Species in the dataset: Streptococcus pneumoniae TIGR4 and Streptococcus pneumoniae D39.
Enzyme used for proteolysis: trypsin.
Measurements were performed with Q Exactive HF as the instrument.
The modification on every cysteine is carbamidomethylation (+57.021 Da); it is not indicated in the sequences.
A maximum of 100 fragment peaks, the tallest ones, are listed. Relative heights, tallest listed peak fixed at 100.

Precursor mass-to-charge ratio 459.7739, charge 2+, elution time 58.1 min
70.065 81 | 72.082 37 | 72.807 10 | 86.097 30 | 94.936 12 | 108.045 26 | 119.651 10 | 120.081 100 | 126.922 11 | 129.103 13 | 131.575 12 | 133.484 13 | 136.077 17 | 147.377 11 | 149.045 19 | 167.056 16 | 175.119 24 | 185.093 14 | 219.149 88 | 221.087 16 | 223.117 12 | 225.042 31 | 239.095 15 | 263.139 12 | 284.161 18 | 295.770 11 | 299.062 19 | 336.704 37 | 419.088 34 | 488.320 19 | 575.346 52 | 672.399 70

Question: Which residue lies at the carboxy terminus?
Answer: R, that is, arginine.

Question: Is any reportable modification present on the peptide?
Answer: No reportable modification.

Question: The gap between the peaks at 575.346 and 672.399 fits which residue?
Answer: The peaks are 97.053 apart, matching proline (P) with residue mass 97.053.

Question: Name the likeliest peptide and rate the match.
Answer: FVPSVLTR
Assignment confidence: secure

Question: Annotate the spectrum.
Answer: 120.08 immonium F | 219.15 a2 | 70.07 immonium P | 672.40 y6 | 575.35 y5 | 72.08 immonium V | 336.70 y6²⁺ | 86.10 immonium L/I | 175.12 y1 | 488.32 y4 | 284.16 int(VPS) | 185.09 int(PS)

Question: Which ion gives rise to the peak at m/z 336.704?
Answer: The ion y6²⁺ gives the peak at m/z 336.704; it corresponds to the last 6 residues (PSVLTR), charge 2+.

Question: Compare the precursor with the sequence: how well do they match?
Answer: Theory gives m/z 459.7740; the error is then -0.2 ppm.

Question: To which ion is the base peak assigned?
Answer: m/z 120.081 is identified as immonium F, representing the immonium ion of phenylalanine.

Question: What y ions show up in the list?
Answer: y1, y4, y5 and y6.